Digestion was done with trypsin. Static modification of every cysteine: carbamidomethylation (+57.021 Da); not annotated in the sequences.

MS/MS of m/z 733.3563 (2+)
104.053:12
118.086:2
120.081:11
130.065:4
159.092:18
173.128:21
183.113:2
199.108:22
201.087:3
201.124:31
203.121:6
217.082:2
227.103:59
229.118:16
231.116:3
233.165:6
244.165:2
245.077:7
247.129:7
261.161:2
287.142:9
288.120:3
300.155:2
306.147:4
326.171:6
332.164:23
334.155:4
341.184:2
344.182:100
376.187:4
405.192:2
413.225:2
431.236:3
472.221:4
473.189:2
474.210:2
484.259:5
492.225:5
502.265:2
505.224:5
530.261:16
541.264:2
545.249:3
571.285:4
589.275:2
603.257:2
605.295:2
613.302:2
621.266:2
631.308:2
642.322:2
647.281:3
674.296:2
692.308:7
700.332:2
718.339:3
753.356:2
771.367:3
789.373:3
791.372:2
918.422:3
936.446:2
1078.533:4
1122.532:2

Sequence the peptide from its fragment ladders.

Neutral mass 1464.698 Da (precursor m/z 733.3563, 2+).

y-ion ladder, read starting at the C-terminus, from H2O plus a proton (19.018):
y1 118.086: +99.068 = V
y2 247.129: +129.043 = E
y3 344.182: +97.053 = P
y4 530.261: +186.079 = W
Gap between the last y ion and the whole peptide (MH+): 935.44 = an unresolved gap

b series from the N-terminal end, starting value H+ (1.007):
b2 201.124: +200.117 = a gap that could be L/I + S, or T + V
b3 332.164: +131.040 = M
b4 431.236: +99.072 = V
b5 502.265: +71.029 = A
b6 631.308: +129.043 = E
b7 718.339: +87.031 = S
b8 789.373: +71.034 = A
b9 936.446: +147.073 = F
b10 1122.532: +186.086 = W
MH+ - H2O - last b ion: 325.16 = an unresolved gap

Result: <200.117>MVAESAFWPEV, incomplete where a mass is shown.

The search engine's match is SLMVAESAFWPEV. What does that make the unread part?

SL weighs 200.116, for the gap of 200.117.
Whole peptide: calculated 1464.696 Da, measured 1464.698.

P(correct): 99%
Peaks accounted for: 104.05 is imm(M); 118.09 is y1; 120.08 is imm(F); 159.09 is imm(W); 173.13 is a2; 183.11 is b2-H2O; 199.11 is internal PE-CO; 201.09 is internal AE; 201.12 is b2; 203.12 is internal MV-CO; 217.08 is internal ES; 227.10 is internal PE; 229.12 is y2-H2O; 231.12 is internal MV; 247.13 is y2; 288.12 is internal AES; 300.16 is internal VAE; 306.15 is internal SAF; 326.17 is y3-H2O; 332.16 is b3; 334.16 is internal FW; 344.18 is y3; 405.19 is internal AFW; 413.23 is b4-H2O; 431.24 is b4; 484.26 is b5-H2O; 492.23 is internal SAFW; 502.27 is b5; 530.26 is y4; 613.30 is b6-H2O; 631.31 is b6; 700.33 is b7-H2O; 718.34 is b7; 771.37 is b8-H2O; 789.37 is b8; 936.45 is b9; 1122.53 is b10